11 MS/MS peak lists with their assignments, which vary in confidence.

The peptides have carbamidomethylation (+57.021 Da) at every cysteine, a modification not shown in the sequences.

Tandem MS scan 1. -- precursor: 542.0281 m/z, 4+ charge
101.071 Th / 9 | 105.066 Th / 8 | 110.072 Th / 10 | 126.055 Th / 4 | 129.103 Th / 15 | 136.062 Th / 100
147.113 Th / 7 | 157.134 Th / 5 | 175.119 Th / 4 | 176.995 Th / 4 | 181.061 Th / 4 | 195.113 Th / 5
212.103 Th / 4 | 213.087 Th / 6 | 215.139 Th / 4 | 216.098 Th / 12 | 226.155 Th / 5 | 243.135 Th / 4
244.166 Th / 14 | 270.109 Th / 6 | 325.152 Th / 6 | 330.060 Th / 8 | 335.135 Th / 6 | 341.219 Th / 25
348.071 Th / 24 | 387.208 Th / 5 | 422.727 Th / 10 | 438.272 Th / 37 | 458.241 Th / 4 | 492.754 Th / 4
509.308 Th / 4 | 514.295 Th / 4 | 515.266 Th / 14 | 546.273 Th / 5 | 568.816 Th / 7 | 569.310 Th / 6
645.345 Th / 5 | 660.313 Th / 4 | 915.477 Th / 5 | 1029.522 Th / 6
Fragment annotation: 101.071 (Q immonium); 110.072 (H immonium); 129.103 (y1-H2O); 147.113 (y1); 157.134 (a2); 226.155 (y2-H2O); 244.166 (y2); 270.109 (internal PDG); 341.219 (y3); 387.208 (b7²⁺); 422.727 (b8²⁺); 438.272 (y4); 458.241 (b9²⁺); 509.308 (y5); 515.266 (b10²⁺); 546.273 (b5); 645.345 (b6); 915.477 (b9); 1029.522 (b10)
Potential peptides:
1. IASHHVQAANPDGTQQAPPPK at M+1 | 95%
Chemical formula: C93H146N30O30 | Explained intensity: 45% | Backbone bonds with an ion: 11 of 20 | Protein match: BCAS2 family protein (NCU01167, Q1K864) | Residues: 67-87 | Protein's organism: Neurospora crassa

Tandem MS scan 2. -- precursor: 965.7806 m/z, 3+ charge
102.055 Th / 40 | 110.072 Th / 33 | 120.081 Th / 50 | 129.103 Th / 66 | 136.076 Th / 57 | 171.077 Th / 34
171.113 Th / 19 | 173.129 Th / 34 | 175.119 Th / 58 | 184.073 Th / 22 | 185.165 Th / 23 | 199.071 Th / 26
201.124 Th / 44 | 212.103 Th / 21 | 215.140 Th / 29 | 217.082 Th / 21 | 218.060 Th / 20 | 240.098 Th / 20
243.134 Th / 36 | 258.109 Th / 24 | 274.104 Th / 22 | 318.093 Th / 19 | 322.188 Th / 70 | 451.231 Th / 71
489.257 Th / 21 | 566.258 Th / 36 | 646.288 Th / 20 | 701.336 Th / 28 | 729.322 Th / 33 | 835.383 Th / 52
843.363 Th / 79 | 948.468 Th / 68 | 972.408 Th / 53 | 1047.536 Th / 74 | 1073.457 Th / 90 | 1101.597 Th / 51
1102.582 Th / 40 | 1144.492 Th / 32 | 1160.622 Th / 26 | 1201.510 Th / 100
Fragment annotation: 102.055 (E immonium); 120.081 (F immonium); 136.076 (Y immonium); 173.129 (a2); 175.119 (y1); 199.071 (internal ES-H2O); 201.124 (b2); 215.140 (internal EI-CO); 217.082 (internal ES); 240.098 (internal EGA-H2O); 243.134 (internal EI); 258.109 (internal EGA); 274.104 (internal SEG); 318.093 (internal SDD); 322.188 (y2); 451.231 (y3); 566.258 (y4); 729.322 (y5); 835.383 (b7); 843.363 (y6); 948.468 (b8); 972.408 (y7); 1047.536 (b9); 1073.457 (y8); 1144.492 (y9); 1160.622 (b10); 1201.510 (y10)
Potential peptides:
1. LSDDFKEIVIESTSEGATENYDEFR at M+1 | 99%
Chemical formula: C125H188N30O49 | Explained intensity: 76% | Backbone bonds with an ion: 15 of 24 | Protein match: Cofilin (NCU01587, V5IPJ8) | Residues: 31-55 | Protein's organism: Neurospora crassa

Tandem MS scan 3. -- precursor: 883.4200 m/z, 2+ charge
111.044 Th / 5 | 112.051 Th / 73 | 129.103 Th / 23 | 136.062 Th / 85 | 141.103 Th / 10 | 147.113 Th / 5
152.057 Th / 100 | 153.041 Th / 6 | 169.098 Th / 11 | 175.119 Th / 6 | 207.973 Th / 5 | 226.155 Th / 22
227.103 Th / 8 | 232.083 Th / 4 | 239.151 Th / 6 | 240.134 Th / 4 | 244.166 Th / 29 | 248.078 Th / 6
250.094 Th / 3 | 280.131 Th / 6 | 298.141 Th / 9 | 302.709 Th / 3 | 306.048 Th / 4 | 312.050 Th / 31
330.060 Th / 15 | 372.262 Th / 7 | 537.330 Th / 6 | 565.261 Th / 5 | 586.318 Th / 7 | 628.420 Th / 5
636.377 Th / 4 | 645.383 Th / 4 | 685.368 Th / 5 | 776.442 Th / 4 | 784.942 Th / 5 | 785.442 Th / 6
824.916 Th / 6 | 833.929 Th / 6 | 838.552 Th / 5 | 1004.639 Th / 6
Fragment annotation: 129.103 (y1-H2O); 141.103 (a2); 147.113 (y1); 169.098 (b2); 226.155 (y2-H2O); 244.166 (y2); 280.131 (b3-H2O); 298.141 (b3); 372.262 (y3); 565.261 (b6-H3PO4); 586.318 (y10-H3PO4²⁺); 628.420 (y5); 685.368 (y12-H3PO4²⁺); 833.929 (precursor-H3PO4²⁺); 838.552 (y7); 1004.639 (y9-H3PO4)
Potential peptides:
1. APEPTS(ph)PS(ph)PIKQKPK at M+1 | 95%
Chemical formula: C72H123N19O28P2 | Explained intensity: 29% | Backbone bonds with an ion: 7 of 14 | Protein match: RanBD1 domain-containing protein (NCU06644, Q1K6W4) | Residues: 385-399 | Protein's organism: Neurospora crassa

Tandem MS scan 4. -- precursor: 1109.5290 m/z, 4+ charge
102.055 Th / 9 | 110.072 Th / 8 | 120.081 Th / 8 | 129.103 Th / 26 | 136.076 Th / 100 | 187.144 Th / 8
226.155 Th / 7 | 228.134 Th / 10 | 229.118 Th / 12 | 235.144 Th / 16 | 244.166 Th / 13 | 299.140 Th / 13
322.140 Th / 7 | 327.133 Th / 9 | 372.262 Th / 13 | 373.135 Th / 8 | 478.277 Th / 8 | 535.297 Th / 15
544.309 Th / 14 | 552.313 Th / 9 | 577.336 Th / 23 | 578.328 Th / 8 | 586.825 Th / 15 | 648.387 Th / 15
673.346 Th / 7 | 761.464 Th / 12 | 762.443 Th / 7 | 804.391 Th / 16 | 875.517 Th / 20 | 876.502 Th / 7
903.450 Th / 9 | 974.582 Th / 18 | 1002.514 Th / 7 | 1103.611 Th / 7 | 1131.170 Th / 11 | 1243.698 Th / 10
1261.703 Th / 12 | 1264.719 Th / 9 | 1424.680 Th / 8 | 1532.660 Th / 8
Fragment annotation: 102.055 (E immonium); 110.072 (H immonium); 129.103 (y1-H2O); 136.076 (Y immonium); 226.155 (y2-H2O); 228.134 (b2); 229.118 (internal VE); 235.144 (y4-H2O²⁺); 244.166 (y2); 299.140 (internal YY-CO); 322.140 (internal SAY); 327.133 (internal YY); 372.262 (y3); 373.135 (internal EDQ); 478.277 (b4); 535.297 (b5); 544.309 (y5); 552.313 (b10²⁺); 586.825 (b11-H2O²⁺); 648.387 (b6); 673.346 (y6); 761.464 (b7); 804.391 (y7); 875.517 (b8); 903.450 (y8); 974.582 (b9); 1002.514 (y9); 1103.611 (b10); 1243.698 (b12-H2O); 1261.703 (b12)
Potential peptides:
1. INIHGILNVESAYYVEDQEVEEEVKDEN(deam)GDVVMEGDKPK at M+1 | 45%
2. INIHGILNVESAYYVEDQEVEEEVKDENGDVVMEGDKPK at M+2 | 40%
Protein match: Heat shock protein hsp88 (hsp88, O74225) | Residues: 486-524 | Protein's organism: Neurospora crassa

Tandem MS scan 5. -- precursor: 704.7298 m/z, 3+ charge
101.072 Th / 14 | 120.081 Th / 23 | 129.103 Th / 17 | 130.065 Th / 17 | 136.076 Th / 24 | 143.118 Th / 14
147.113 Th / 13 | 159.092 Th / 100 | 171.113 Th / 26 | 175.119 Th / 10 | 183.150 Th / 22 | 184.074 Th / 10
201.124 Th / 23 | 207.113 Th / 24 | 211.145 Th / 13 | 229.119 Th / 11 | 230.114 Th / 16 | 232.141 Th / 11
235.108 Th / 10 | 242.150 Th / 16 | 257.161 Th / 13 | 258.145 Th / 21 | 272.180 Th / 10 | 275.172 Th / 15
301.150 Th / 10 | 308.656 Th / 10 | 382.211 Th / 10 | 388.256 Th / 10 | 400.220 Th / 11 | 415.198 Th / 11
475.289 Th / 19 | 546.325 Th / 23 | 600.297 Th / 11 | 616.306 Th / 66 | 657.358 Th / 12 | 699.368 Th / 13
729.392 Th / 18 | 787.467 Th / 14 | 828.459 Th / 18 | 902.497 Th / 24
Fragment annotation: 101.072 (Q immonium); 129.103 (y1-H2O); 143.118 (a2); 147.113 (y1); 159.092 (W immonium); 171.113 (b2); 183.150 (internal PI-CO); 201.124 (internal VT); 211.145 (internal PI); 229.119 (internal LD); 230.114 (internal TQ); 242.150 (internal LQ); 257.161 (y2-H2O); 258.145 (y2-NH3); 275.172 (y2); 301.150 (internal TQA); 388.256 (y3); 400.220 (internal AVTQ); 415.198 (internal WLD); 475.289 (y4); 546.325 (y5); 657.358 (y6-NH3); 699.368 (b7); 787.467 (y7); 902.497 (y8)
Potential peptides:
1. VAVTQAEPIWLDLQASIQK at M+2 | 99%
Chemical formula: C96H156N24O29 | Explained intensity: 64% | Backbone bonds with an ion: 9 of 18 | Protein match: Arylacetonitrilase (B23G1.100, V5IPE4) | Residues: 7-25 | Protein's organism: Neurospora crassa

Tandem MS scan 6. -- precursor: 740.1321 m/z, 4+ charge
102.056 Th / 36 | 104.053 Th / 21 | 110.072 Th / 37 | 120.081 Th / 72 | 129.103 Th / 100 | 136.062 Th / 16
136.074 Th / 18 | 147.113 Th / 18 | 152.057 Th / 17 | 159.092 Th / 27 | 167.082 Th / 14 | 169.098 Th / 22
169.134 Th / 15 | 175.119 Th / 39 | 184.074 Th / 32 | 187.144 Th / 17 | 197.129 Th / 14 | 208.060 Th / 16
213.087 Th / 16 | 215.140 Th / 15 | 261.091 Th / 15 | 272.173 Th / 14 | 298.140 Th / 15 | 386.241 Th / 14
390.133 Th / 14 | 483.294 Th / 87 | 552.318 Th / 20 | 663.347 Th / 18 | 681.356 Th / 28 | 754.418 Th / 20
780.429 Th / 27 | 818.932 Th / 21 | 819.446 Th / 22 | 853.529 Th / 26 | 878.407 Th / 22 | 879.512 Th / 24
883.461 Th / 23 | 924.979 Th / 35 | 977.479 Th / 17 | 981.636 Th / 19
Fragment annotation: 102.056 (E immonium); 129.103 (y1-H2O); 147.113 (y1); 298.140 (internal PAE); 386.241 (y4); 483.294 (y5); 552.318 (y6-H3PO4); 681.356 (y7-H3PO4); 754.418 (b14²⁺); 780.429 (y8-H3PO4); 818.932 (b15²⁺); 853.529 (b8); 878.407 (y8); 883.461 (b16²⁺); 924.979 (b17-H2O²⁺); 977.479 (y9)
Potential peptides:
1. RKAPTSVLKPAEDNEETLVVES(ph)PPAAK at M+1 | 90%
Chemical formula: C125H211N34O46P | Explained intensity: 49% | Backbone bonds with an ion: 9 of 26 | Protein match: DUF4045 domain-containing protein (NCU00219, Q7RXK8) | Residues: 835-861 | Protein's organism: Neurospora crassa

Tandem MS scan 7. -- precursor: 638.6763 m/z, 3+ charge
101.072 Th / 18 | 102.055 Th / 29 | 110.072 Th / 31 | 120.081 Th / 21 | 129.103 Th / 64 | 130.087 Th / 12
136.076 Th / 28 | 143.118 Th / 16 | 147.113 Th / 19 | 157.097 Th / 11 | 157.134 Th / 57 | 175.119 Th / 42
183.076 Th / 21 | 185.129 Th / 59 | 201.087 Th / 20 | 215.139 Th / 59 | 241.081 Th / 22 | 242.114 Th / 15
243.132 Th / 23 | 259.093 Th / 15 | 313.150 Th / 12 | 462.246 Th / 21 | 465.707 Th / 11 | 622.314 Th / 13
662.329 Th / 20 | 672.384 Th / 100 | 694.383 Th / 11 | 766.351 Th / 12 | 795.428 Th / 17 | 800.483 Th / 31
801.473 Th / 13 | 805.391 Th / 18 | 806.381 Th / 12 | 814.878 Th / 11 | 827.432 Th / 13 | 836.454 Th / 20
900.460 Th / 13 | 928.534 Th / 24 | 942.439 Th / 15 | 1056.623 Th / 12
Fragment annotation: 101.072 (Q immonium); 102.055 (E immonium); 175.119 (y1); 215.139 (a2); 243.132 (b2); 462.246 (y3); 672.384 (y5); 800.483 (y6); 827.432 (y13-NH3²⁺); 900.460 (y14²⁺); 928.534 (y7); 1056.623 (y8)
Potential peptides:
1. IEEEELNKQKPIWTR at M+1 | 98%
Chemical formula: C85H137N23O27 | Explained intensity: 39% | Backbone bonds with an ion: 8 of 14 | Protein match: Heat shock protein 80 (hsp80, Q1K7L5) | Residues: 261-275 | Protein's organism: Neurospora crassa

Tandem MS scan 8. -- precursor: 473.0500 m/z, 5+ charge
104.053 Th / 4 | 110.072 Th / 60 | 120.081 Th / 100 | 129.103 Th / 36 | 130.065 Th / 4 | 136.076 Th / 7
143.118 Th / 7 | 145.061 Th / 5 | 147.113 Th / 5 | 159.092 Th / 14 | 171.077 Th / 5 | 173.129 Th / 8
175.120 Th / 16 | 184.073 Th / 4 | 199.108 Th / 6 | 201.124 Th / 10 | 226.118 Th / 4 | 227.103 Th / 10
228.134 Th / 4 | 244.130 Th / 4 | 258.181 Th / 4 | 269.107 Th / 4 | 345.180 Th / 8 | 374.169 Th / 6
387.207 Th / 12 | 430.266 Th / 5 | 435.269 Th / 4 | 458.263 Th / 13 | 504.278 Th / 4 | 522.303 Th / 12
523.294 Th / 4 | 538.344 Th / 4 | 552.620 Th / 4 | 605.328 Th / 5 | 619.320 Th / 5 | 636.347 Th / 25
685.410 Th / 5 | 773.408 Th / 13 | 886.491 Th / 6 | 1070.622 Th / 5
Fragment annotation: 104.053 (M immonium); 110.072 (H immonium); 120.081 (F immonium); 145.061 (internal SG); 173.129 (internal SI-CO); 175.120 (y1); 201.124 (internal SI); 269.107 (internal HM); 345.180 (b3); 387.207 (y6²⁺); 430.266 (a4); 435.269 (y3); 458.263 (b4); 504.278 (y13³⁺); 522.303 (y4); 605.328 (b5); 619.320 (y5-NH3); 636.347 (y5); 773.408 (y6); 886.491 (y7); 1070.622 (y9)
Potential peptides:
1. KTDIFTSGATHMALLHNSIFR at M+1 | 98%
Chemical formula: C105H166N30O30S | Explained intensity: 70% | Backbone bonds with an ion: 11 of 20 | Protein match: Hemerythrin-like domain-containing protein (NCU00867, Q7SFG4) | Residues: 64-84 | Protein's organism: Neurospora crassa

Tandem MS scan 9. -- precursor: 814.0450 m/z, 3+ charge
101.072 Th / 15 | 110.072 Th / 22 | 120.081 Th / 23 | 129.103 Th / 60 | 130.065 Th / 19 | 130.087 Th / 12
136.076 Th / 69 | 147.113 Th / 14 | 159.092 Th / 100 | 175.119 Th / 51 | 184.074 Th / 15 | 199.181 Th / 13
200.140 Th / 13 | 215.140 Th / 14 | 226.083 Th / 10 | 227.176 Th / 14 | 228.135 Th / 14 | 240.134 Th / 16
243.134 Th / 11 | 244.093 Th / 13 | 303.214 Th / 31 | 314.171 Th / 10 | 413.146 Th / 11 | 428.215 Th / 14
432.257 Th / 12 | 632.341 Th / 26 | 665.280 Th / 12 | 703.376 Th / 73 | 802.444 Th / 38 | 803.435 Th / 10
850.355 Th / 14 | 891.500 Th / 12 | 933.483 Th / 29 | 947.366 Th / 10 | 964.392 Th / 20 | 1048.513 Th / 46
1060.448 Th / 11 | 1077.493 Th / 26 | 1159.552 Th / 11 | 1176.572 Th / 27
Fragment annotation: 101.072 (Q immonium); 136.076 (Y immonium); 159.092 (W immonium); 175.119 (y1); 200.140 (internal NL-CO); 228.135 (internal NL); 240.134 (b2-H2O); 244.093 (internal QD); 303.214 (y2); 432.257 (y3); 632.341 (y5); 665.280 (b5); 703.376 (y6); 802.444 (y7); 850.355 (b7); 933.483 (y8); 947.366 (b8-NH3); 964.392 (b8); 1048.513 (y9); 1060.448 (b9-NH3); 1077.493 (b9); 1159.552 (y10-NH3); 1176.572 (y10)
Potential peptides:
1. KEDYEGQNLWQDMVAAEEKR at M+1 | 99%
Chemical formula: C104H159N29O37S | Explained intensity: 70% | Backbone bonds with an ion: 13 of 19 | Protein match: Mitochondrial hypoxia responsive domain-containing protein (NCU02623, Q7SFZ7) | Residues: 203-222 | Protein's organism: Neurospora crassa

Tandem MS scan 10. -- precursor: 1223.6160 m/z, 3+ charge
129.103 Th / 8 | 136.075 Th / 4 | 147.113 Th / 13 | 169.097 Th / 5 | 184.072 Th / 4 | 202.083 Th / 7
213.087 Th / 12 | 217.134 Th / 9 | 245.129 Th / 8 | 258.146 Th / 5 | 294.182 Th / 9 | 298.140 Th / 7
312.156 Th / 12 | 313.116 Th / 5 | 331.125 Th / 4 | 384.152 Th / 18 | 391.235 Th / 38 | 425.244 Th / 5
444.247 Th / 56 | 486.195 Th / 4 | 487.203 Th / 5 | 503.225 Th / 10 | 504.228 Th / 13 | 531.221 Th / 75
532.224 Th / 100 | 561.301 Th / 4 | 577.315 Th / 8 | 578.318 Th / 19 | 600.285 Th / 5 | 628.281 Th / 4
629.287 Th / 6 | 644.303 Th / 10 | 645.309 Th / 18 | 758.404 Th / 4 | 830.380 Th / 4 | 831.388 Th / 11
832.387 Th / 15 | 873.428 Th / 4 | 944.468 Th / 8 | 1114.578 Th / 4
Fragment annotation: 129.103 (y1-H2O); 136.075 (Y immonium); 147.113 (y1); 258.146 (y2-H2O); 298.140 (internal PAE); 312.156 (internal PDV); 313.116 (b4-H2O); 331.125 (b4); 444.247 (y4); 629.287 (b7); 758.404 (y7); 873.428 (y8); 944.468 (y9); 1114.578 (y11)
Potential peptides:
1. DGSAINAAVQNVVDLYGAPDVLVNSAGIADSNIPAEK at M+1 | 25%
2. DGSAINAAVQN(deam)VVDLYGAPDVLVNSAGIADSNIPAEK | 15%
3. DGSAINAAVQNVVDLYGAPDVLVN(deam)SAGIADSNIPAEK | 15%

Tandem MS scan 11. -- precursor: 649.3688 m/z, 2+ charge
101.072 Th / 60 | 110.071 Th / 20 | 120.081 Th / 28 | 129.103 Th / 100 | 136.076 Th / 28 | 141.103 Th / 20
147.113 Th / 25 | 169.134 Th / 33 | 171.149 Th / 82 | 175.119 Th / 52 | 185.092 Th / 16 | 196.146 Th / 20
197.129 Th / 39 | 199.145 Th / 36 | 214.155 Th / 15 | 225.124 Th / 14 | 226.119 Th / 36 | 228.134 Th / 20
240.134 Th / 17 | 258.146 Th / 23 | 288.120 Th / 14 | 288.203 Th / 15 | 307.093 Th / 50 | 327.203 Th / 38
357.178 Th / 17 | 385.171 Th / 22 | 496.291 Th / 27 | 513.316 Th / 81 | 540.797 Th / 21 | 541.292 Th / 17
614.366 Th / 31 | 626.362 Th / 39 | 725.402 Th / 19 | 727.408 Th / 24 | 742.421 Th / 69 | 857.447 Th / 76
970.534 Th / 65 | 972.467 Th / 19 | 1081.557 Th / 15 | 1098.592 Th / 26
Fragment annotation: 101.072 (Q immonium); 171.149 (a2); 175.119 (y1); 199.145 (b2); 226.119 (internal PQ); 228.134 (internal VQ); 288.203 (y2); 327.203 (b3); 357.178 (internal QLD); 496.291 (y4-NH3); 513.316 (y4); 540.797 (y9-H2O²⁺); 541.292 (y9-NH3²⁺); 614.366 (y5); 725.402 (y6-NH3); 742.421 (y6); 857.447 (y7); 970.534 (y8); 1081.557 (y9-NH3); 1098.592 (y9)
Potential peptides:
1. VVQLDQTPQLR at M+1 | 99%
Chemical formula: C56H97N17O18 | Explained intensity: 59% | Backbone bonds with an ion: 8 of 10 | Protein match: Uridine kinase (NCU05224, Q7S8I3) | Residues: 274-284 | Protein's organism: Neurospora crassa

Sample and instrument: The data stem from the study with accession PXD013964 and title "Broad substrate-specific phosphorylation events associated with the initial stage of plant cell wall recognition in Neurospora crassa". The sample material stems from Neurospora crassa. The protease used was trypsin. The instrument used was Q Exactive.